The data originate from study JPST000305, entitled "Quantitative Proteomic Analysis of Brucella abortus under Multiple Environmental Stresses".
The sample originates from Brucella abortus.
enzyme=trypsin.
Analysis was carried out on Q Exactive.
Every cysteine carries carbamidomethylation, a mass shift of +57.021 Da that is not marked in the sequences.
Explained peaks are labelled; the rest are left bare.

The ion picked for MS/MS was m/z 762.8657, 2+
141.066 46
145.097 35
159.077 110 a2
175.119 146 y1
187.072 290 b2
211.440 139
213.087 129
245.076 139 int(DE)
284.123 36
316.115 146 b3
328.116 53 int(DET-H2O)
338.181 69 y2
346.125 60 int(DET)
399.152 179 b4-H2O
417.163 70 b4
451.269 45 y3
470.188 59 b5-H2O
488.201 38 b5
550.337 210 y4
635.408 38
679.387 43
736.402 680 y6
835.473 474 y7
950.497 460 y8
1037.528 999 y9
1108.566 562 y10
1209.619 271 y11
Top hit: ADETASDVGEVLYR
Reliability: confident
Theoretical neutral mass: 1523.7104 Da; Share of listed intensity explained: 92%; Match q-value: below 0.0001; Taxon: Brucella abortus